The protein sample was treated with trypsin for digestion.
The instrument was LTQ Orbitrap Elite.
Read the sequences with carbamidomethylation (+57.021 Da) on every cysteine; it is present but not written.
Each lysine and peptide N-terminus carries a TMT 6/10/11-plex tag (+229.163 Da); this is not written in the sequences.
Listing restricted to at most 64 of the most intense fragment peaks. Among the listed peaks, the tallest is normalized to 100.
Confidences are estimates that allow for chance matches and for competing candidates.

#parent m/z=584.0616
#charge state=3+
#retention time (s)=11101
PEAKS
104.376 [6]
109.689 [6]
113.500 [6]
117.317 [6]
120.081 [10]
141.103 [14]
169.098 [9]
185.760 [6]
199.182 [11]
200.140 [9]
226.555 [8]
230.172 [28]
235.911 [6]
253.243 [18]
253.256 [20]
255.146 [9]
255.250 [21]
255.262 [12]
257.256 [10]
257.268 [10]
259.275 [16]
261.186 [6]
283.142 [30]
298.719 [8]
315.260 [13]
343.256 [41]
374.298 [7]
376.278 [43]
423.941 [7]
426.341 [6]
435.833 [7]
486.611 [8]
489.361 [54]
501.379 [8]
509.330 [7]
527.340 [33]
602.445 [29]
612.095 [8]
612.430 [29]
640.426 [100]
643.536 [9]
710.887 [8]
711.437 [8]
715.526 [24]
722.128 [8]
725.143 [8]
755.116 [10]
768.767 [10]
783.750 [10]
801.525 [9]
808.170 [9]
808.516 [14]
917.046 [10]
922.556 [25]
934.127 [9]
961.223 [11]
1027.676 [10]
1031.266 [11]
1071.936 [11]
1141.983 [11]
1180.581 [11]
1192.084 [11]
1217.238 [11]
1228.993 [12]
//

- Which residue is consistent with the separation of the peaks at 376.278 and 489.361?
  Delta = 113.083; match: leucine or isoleucine (L/I) (residue mass 113.084).

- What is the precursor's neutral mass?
  Evaluating 3 × (m/z − 1.00728) gives 1749.163 Da.

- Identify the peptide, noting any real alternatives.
  IPSIPANLLLLK
Probability correct: 0.99

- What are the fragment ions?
  141.103 is int(PA-CO), 169.098 is int(PA), 230.172 is cleaved tag, 283.142 is int(PAN), 315.260 is a1+, 343.256 is b1+, 376.278 is y1+, 489.361 is y2+, 509.330 is b3-H2O+, 527.340 is b3+, 602.445 is y3+, 612.430 is a4+, 640.426 is b4+, 715.526 is y4+, 808.516 is b6+, 922.556 is b7+

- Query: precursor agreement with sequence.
  The m/z should be 584.0584 in theory, so the error is +5.5 ppm.

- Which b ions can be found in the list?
  b1, b3, b4, b6 and b7.

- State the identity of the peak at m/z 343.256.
  Peak at m/z 343.256, assigned b1+: the first residue (I), charge 1+.